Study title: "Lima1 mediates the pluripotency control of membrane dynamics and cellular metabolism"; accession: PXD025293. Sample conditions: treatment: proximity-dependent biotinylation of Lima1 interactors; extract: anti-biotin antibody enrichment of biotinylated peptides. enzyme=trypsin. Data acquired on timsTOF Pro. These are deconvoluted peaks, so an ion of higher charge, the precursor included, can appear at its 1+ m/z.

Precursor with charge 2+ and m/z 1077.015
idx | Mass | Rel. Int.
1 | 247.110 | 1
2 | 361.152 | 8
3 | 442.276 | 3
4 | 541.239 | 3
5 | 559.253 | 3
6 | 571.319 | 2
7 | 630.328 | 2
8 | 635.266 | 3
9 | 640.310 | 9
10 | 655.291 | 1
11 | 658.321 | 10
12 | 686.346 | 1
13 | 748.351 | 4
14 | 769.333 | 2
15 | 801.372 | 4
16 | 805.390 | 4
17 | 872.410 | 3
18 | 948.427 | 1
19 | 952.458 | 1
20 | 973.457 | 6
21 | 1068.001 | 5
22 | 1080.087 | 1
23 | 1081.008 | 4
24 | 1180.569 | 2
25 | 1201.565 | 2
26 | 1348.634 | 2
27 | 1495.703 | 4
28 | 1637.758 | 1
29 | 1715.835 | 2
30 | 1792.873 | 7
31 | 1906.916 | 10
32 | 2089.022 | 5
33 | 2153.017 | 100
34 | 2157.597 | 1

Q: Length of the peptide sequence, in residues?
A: 19 residues in total.

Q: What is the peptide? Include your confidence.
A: M(ox)VNPTVFFDITADDEPLGR
Conf.: high
Other contenders: -

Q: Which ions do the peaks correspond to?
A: b2 = 247.110; b3 = 361.152; y4 = 442.276; b5-18 = 541.239; b5 = 559.253; y5 = 571.319; a6 = 630.328; b6-18 = 640.310; b6 = 658.321; y6 = 686.346; y13(2+) = 748.351; y7 = 801.372; b7 = 805.390; y8 = 872.410; b8 = 952.458; y9 = 973.457; parent-18(2+) = 1068.001; b10 = 1180.569; y11 = 1201.565; y12 = 1348.634; y13 = 1495.703; y16 = 1792.873; y17 = 1906.916; parent = 2153.017

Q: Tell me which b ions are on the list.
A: b2, b3, b5, b6, b7, b8 and b10.

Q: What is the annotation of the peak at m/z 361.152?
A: The ion b3 gives the peak at m/z 361.152; it corresponds to the first 3 residues (MVN), charge 1+.

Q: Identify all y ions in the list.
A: y4, y5, y6, y7, y8, y9, y11, y12, y13, y16 and y17.

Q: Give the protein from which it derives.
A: Peptidyl-prolyl cis-trans isomerase A (Ppia, P17742), residues 1 to 19.